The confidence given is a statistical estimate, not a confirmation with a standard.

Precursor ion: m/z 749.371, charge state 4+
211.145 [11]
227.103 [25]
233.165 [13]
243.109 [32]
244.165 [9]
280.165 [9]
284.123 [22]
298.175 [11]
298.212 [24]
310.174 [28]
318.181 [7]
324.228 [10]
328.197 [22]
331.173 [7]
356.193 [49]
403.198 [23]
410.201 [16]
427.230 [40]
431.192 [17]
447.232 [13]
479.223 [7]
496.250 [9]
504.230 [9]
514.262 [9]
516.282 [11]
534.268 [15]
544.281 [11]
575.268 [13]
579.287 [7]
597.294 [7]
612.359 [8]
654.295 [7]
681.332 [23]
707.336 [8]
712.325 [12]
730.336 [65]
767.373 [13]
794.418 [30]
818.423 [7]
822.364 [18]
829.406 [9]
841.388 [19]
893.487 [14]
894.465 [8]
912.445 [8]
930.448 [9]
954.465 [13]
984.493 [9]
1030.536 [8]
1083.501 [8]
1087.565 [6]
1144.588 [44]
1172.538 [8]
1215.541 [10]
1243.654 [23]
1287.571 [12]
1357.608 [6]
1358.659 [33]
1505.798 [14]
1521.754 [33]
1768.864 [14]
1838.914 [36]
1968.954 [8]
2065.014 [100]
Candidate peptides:
1. (cam)-AGGLASTDVTPEGFLYDVGGHVIFSHYK | favoured, 75%
Measured neutral mass: 2993.455 Da
Identified fragments: 2065.01 = y18 | 730.34 = b8 | 356.19 = b4 | 1144.59 = y10 | 427.23 = b5 | 1838.91 = y16 | 1521.75 = y13 | 243.11 = b3 | 794.42 = y6 | 310.17 = y2 | 227.10 = int(PE) | 681.33 = y5 | 1243.65 = y11 | 328.20 = a4 | 284.12 = int(PEG) | 431.19 = int(PEGF) | 534.27 = y4 | 893.49 = y7 | 447.23 = y3 | 712.33 = b8-H2O | 298.18 = int(VTP) | 544.28 = y9++ | 514.26 = b6 | 496.25 = b6-H2O | 280.17 = int(VTP-H2O) | 984.49 = y17++ | 829.41 = b9 | 930.45 = b10 | 707.34 = int(PEGFLY) | 1030.54 = y8 | 912.45 = b10-H2O | 597.29 = b7-H2O | 318.18 = int(GFL) | 1087.57 = y9

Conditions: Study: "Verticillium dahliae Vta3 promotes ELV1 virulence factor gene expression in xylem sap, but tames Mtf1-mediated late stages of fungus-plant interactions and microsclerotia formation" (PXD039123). Species sampled: Verticillium dahliae JR2. Sample conditions: strain: JR2; material: mycelium; medium: potato dextrose medium; time: 5 days growth; extract: GFP-Trap pull-down eluate. Digestion: trypsin. Note that the instrument was Q Exactive HF. Note that fragments of known charge are reported as if singly charged.